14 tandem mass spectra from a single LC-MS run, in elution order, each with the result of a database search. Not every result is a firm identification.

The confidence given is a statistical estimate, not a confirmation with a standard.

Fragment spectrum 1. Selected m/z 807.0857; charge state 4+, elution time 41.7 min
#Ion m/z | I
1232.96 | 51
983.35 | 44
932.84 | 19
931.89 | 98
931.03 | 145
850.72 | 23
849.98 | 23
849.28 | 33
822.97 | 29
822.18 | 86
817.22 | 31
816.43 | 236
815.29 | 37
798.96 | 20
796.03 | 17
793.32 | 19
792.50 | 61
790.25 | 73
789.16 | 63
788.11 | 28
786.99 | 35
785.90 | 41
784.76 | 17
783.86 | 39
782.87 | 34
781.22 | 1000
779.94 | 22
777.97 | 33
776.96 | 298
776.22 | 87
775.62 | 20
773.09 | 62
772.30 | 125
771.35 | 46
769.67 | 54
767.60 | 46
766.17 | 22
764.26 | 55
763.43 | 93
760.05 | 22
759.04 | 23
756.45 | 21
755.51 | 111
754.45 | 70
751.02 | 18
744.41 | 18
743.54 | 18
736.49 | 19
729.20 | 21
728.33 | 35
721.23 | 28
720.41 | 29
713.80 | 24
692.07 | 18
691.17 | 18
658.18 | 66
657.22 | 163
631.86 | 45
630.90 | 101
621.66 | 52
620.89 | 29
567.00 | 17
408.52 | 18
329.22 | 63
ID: [Carbamidomethyl]-DGPMC[Carbamidomethyl]MHDNQGGAPNYYPNSFSAPEQQR
Estimated confidence: less likely
Alternative assignments: DGPMC[Carbamidomethyl]MH[Carbamidomethyl]DNQGGAPNYYPNSFSAPEQQR (less likely)
Localization is not certain.
Neutral mass: 3224.314 Da
What each peak is (first sequence): 657.22: y5+, 630.90: y11++, 763.43: b14++, 658.18: y5+ isotope, 329.22: y5++, 815.29: y7+, 728.33: y6+, 729.20: y6+ isotope

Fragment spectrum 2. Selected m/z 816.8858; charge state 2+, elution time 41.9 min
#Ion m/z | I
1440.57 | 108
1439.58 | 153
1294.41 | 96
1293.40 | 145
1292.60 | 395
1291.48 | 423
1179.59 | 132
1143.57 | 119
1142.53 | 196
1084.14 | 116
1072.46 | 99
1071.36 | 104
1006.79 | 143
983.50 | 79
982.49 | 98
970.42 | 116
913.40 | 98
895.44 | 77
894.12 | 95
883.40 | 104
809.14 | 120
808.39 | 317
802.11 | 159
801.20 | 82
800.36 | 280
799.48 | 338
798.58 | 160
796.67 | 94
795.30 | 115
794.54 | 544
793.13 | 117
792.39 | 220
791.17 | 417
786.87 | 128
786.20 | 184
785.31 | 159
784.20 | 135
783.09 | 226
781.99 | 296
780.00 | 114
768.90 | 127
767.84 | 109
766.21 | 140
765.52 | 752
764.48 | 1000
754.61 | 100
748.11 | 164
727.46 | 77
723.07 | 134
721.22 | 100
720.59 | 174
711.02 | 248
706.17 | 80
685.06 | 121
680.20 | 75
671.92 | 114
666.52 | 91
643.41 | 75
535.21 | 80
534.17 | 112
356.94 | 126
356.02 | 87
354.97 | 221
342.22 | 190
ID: [Carbamidomethyl]-HFGYTSYSVSNSVK
Estimated confidence: less likely
Alternative assignments: H[Carbamidomethyl]FGYTSYSVSNSVK (less likely)
Localization is not certain.
Neutral mass: 1631.757 Da
What each peak is (first sequence): 1291.48: y12+, 1292.60: y12+ isotope, 342.22: b2+, 720.59: y7+, 970.42: y9+, 534.17: y5+ or a4+, 883.40: y8+, 982.49: b8-H2O+, 913.40: b7+, 983.50: b8-H2O+ isotope, 895.44: b7-H2O+

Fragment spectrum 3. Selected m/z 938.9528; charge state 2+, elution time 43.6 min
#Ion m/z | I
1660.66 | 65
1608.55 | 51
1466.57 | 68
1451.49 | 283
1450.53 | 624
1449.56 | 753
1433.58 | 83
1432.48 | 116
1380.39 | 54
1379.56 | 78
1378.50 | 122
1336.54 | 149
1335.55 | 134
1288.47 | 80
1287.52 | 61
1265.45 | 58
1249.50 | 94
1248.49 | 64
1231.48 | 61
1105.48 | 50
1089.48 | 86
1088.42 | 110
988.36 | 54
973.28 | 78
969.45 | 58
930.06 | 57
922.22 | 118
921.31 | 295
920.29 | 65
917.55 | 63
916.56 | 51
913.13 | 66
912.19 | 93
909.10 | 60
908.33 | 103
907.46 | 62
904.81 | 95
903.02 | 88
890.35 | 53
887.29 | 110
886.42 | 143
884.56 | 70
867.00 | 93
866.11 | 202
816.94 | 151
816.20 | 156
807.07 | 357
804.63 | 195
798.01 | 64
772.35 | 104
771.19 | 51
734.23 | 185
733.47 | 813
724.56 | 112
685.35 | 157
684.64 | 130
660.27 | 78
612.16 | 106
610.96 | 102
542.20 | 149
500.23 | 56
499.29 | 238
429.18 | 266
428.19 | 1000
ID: TYFPHFDVSH[Carbamidomethyl]GSAQVK
Estimated confidence: more likely than not
Alternative assignments: nothing close
Neutral mass: 1875.891 Da
What each peak is: 428.19: y4-NH3+, 733.47: y13++, 807.07: y14++, 429.18: y4-NH3+ isotope, 866.11: b15++, 1432.48: b12+, 724.56: y13-H2O++, 908.33: b7+, 1433.58: b12+ isotope, 1288.47: b10+, 798.01: y14-H2O++, 1231.48: y11+, 969.45: y9+, 930.06: parent-H2O++, 890.35: b7-H2O+

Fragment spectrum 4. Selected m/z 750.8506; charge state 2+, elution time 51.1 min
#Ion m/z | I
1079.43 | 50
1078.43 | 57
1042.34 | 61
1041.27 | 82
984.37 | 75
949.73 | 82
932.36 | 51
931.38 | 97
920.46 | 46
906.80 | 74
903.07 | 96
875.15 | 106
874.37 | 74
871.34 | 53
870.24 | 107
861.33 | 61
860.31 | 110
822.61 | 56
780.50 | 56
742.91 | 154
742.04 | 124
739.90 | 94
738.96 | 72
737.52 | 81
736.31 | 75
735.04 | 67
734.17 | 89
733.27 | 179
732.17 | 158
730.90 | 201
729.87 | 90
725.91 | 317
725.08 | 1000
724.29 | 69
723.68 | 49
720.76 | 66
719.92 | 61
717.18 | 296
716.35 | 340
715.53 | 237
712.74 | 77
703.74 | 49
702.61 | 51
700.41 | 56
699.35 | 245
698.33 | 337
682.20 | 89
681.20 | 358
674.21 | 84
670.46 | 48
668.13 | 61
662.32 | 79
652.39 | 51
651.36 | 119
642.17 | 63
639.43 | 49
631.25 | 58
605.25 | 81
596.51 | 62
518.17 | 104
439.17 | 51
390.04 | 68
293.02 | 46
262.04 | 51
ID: [Carbamidomethyl]-AAFIDNMNQYTR
Estimated confidence: less likely
Alternative assignments: nothing close
Neutral mass: 1499.687 Da
What each peak is: 681.20: y5+, 742.04: parent-H2O++, 651.36: y10++, 682.20: y5+ isotope, 1041.27: y8+, 1042.34: y8+ isotope, 439.17: y3+

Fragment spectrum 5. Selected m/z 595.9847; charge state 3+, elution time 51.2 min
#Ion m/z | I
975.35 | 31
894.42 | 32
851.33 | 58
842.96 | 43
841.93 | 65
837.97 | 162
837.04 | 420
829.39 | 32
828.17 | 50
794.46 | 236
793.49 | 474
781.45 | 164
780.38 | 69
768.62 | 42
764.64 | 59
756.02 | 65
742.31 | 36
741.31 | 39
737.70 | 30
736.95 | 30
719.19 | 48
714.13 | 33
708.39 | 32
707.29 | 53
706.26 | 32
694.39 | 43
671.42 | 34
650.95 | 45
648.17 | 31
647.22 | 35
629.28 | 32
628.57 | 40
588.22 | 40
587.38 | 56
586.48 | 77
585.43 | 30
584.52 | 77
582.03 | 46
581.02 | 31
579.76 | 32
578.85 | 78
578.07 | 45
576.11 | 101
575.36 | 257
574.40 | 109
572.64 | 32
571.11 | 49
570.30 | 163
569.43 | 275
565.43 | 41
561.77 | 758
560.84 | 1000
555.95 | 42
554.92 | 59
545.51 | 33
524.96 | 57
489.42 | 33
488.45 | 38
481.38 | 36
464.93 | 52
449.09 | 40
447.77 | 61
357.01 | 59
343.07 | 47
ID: EAEKELH[Carbamidomethyl]EKFDLLK
Estimated confidence: less likely
Alternative assignments: nothing close
Neutral mass: 1784.932 Da
What each peak is: 793.49: y12++, 569.43: b5-H2O+, 576.11: b9++, 488.45: y4+, 894.42: b7+

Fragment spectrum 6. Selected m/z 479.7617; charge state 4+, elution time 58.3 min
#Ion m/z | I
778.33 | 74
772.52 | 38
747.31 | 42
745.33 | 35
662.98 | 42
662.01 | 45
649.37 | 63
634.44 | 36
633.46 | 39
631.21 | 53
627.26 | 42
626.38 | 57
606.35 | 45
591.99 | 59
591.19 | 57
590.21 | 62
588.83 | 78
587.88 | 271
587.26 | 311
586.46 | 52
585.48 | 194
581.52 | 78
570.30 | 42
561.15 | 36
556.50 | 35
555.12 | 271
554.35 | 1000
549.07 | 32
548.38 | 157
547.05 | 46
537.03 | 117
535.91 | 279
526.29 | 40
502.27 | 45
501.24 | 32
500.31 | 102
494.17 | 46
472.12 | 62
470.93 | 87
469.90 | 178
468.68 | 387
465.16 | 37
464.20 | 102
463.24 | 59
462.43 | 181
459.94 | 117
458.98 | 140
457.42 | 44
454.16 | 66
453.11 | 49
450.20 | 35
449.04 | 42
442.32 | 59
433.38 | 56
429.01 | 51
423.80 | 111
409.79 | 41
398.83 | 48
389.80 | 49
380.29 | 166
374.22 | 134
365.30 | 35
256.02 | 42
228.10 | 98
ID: [Carbamidomethyl]-VVYRPEHISFEELLK
Estimated confidence: about even
Alternative assignments: VVYRPEH[Carbamidomethyl]ISFEELLK (less likely); VVYRPE[Carbamidomethyl]HISFEELLK (less likely)
Localization is not certain.
Neutral mass: 1915.018 Da
What each peak is (first sequence): 554.35: y13+++, 587.26: y14+++, 380.29: b9+++, 500.31: y12+++, 228.10: a2+, 502.27: y4+, 256.02: b2+

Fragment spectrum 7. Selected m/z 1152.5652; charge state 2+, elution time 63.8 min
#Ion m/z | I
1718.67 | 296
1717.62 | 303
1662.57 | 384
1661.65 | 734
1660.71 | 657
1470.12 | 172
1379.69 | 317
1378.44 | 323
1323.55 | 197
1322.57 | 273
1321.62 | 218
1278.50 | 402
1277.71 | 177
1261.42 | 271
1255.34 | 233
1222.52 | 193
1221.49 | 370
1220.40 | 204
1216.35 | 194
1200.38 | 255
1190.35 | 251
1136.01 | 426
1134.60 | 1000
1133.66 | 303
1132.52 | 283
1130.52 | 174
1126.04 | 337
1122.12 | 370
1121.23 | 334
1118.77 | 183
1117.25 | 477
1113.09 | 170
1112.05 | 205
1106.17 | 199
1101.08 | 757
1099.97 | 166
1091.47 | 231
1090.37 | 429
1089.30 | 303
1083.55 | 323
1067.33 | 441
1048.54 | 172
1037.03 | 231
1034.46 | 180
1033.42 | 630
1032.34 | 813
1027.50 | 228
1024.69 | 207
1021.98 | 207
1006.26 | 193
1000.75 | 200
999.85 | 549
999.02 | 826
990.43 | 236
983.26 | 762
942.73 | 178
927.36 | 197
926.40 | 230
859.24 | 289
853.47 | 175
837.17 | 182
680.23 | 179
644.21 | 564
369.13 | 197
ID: [Carbamidomethyl]-AEEQEPELTSTPNFVVEVTK
Estimated confidence: less likely
Alternative assignments: nothing close
Neutral mass: 2303.116 Da
What each peak is: 1032.34: y9+, 983.26: b8+, 1661.65: y15+ isotope, 1660.71: y15+, 1033.42: y9+ isotope, 644.21: b5+, 1067.33: b9-NH3+, 1133.66: y10+, 1255.34: b11-NH3+, 1321.62: y12+, 1220.40: y11+, 369.13: b3-H2O+

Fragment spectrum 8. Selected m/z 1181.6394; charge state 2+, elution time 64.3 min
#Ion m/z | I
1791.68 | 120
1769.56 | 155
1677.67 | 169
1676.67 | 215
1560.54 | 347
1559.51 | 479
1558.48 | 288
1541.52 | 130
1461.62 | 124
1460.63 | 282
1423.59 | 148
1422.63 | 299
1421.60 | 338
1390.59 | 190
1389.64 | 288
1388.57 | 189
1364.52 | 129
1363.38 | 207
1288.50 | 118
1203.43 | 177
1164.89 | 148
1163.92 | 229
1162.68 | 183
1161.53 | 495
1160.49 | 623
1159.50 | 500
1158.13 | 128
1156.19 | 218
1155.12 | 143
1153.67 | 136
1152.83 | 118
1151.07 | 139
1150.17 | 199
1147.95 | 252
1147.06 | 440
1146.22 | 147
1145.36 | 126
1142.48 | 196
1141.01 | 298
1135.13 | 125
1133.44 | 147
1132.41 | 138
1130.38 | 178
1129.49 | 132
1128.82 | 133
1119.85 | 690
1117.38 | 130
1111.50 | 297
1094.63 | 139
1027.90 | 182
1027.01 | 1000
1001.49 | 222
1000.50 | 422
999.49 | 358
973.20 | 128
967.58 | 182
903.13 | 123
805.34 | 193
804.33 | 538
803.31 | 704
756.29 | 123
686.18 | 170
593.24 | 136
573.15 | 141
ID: not identified
Neutral mass: 2361.264 Da

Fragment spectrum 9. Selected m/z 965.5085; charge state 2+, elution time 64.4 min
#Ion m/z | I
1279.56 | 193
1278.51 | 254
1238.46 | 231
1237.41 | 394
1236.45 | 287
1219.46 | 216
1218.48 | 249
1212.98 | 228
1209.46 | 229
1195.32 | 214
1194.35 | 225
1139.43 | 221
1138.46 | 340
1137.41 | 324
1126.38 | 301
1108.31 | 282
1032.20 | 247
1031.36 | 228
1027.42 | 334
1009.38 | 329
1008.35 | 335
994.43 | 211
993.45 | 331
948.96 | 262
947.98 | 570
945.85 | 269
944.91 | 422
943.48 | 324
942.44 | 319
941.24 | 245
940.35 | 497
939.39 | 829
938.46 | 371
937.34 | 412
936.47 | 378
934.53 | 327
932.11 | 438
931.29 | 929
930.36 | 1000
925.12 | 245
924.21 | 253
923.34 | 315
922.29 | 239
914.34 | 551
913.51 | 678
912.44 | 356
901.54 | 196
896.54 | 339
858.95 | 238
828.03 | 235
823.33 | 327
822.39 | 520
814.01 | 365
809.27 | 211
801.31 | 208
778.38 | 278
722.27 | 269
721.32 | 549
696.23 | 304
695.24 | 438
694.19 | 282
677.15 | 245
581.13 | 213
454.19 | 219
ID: [Carbamidomethyl]-AFTGFIVEADTPGIHIGK
Estimated confidence: more likely than not
Alternative assignments: nothing close
Neutral mass: 1929.002 Da
What each peak is: 721.32: y7+, 822.39: y8+, 937.34: y9+, 1008.35: y10+, 993.45: b9+, 823.33: y8+ isotope, 1137.41: y11+, 1236.45: y12+, 694.19: b6+, 1108.31: b10+, 722.27: y7+ isotope, 1278.51: a12+, 922.29: b8+, 828.03: y16++, 1209.46: b11+, 454.19: y4+, 581.13: b5+, 994.43: b9+ isotope, 901.54: y17++

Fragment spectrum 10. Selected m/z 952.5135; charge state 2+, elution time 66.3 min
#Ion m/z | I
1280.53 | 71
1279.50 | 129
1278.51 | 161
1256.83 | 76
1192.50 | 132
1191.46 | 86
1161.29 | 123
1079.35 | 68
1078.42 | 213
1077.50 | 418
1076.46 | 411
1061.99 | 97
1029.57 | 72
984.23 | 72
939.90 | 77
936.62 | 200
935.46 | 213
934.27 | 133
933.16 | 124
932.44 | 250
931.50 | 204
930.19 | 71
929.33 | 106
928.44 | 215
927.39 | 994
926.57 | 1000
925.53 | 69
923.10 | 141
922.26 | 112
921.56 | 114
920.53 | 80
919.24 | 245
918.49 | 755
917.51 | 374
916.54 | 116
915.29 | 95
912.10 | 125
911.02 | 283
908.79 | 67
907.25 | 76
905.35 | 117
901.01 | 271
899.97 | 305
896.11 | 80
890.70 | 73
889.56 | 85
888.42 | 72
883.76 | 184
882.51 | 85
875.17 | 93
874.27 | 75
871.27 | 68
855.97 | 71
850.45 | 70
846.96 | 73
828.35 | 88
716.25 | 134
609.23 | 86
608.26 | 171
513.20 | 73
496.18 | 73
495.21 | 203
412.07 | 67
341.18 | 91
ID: no peptide assigned
Neutral mass: 1903.012 Da

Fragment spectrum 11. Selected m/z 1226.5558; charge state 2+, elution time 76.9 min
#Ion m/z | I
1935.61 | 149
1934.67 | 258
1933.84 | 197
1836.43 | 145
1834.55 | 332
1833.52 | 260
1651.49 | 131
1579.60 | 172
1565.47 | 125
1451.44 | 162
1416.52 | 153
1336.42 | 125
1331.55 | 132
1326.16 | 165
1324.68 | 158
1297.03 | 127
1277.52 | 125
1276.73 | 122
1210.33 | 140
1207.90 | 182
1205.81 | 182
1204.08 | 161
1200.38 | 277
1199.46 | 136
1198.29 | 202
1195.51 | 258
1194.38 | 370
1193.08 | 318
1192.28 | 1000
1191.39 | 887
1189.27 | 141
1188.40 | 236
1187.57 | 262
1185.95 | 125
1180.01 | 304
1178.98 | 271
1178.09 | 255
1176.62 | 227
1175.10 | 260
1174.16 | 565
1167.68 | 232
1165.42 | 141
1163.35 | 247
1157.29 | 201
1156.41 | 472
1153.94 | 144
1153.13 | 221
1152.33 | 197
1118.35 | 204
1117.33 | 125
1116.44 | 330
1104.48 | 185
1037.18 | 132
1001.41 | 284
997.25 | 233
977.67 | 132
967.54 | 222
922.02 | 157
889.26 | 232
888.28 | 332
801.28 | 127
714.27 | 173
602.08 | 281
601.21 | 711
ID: [Carbamidomethyl]-GMSADPEEYDLADLSSLPEIDK
Estimated confidence: more likely than not
Alternative assignments: nothing close
Neutral mass: 2451.097 Da
What each peak is: 601.21: y5+, 888.28: y8+, 1116.44: y10+, 1001.41: y9+, 602.08: y5+ isotope, 1187.57: y11+, 1934.67: y17+ isotope, 1188.40: y11+ isotope, 889.26: y8+ isotope, 967.54: y17++, 1152.33: b10+, 1933.84: y17+, 714.27: y6+, 1451.44: b13+, 1037.18: b9+, 1651.49: b15+, 801.28: y7+, 1336.42: b12+, 1117.33: y10+ isotope

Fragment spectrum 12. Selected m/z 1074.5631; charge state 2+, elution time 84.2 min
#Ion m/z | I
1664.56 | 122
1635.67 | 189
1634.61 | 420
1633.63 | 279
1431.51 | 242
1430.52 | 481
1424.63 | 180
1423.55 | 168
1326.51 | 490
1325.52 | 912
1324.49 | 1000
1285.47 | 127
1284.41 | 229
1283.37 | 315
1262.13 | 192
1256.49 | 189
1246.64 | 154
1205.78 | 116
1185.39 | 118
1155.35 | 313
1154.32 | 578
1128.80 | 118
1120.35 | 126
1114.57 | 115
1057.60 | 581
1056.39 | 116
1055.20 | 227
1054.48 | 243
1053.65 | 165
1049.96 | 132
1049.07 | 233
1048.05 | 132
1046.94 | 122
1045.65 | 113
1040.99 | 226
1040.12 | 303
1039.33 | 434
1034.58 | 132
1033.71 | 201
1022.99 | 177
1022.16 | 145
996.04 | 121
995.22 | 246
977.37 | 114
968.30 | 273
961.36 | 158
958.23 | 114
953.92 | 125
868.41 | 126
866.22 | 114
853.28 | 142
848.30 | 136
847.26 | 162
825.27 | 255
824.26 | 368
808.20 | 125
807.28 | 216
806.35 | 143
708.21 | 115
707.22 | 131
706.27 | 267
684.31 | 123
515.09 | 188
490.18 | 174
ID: [Carbamidomethyl]-GIGETPIVPLGVSYIDDFAK
Estimated confidence: less likely
Alternative assignments: nothing close
Neutral mass: 2147.112 Da
What each peak is: 1324.49: y12+, 1325.52: y12+ isotope, 1057.60: y9+, 1039.33: y9-H2O+, 824.26: b8+, 1633.63: y15+, 515.09: b5+, 1424.63: y13+ isotope, 1423.55: y13+, 806.35: b8-H2O+, 853.28: y7-H2O+, 1114.57: y10+, 958.23: y8+

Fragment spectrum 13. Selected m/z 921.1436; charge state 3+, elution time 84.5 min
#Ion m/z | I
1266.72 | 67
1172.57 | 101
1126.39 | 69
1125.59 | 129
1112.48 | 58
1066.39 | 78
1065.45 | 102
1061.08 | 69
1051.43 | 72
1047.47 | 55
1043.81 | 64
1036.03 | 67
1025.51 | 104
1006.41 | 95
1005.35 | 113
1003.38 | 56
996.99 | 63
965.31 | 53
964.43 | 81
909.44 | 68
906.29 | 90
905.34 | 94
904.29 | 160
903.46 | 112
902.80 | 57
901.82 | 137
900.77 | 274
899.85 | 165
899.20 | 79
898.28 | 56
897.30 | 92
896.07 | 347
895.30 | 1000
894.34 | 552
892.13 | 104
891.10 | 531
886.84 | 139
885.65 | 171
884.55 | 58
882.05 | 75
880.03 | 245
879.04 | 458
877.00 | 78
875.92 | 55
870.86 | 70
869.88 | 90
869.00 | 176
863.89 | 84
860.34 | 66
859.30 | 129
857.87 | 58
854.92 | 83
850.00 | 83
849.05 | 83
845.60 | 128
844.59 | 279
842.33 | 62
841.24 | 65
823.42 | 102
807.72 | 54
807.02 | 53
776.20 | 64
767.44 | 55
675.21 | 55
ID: [Carbamidomethyl]-ILEVYTTQPGVQFYTGNFLDGTLK
Estimated confidence: less likely
Alternative assignments: nothing close
Neutral mass: 2760.409 Da
What each peak is: 879.04: y16++, 899.85: b15++, 1125.59: y20++, 1005.35: b8+, 1065.45: y10+, 1172.57: b20++, 849.05: b14++, 964.43: y9+, 1066.39: y10+ isotope, 767.44: b13++, 965.31: y9+ isotope

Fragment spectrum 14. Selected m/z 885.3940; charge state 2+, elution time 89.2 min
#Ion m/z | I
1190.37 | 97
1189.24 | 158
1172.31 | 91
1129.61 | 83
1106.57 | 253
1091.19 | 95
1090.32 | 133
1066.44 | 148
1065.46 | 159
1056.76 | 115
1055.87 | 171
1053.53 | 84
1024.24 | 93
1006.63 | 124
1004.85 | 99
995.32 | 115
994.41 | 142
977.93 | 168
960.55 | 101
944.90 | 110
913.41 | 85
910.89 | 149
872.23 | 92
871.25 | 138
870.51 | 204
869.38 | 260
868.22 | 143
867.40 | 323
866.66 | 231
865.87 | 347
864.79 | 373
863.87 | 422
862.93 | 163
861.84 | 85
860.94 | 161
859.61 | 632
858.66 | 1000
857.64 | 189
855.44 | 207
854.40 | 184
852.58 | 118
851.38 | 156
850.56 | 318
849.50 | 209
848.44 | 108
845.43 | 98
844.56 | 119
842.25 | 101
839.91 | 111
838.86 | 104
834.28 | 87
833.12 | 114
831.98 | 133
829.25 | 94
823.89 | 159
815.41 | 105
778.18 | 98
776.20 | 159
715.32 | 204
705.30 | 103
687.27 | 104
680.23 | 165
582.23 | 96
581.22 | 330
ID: [Carbamidomethyl]-DC[Carbamidomethyl]GEDAAQWVSSFLK
Estimated confidence: less likely
Alternative assignments: nothing close
Neutral mass: 1768.773 Da
What each peak is: 581.22: y5+, 680.23: y6+, 1065.46: y9+, 776.20: b7+, 994.41: y8+, 1090.32: b9+, 995.32: y8+ isotope, 582.23: y5+ isotope, 1091.19: b9+ isotope, 1172.31: b10-NH3+

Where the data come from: Experimental condition: material: liver. The proteins underwent trypsin digestion. Fragment ions were generated by CID. Fragment masses are of low resolution, good to about 0.5 m/z.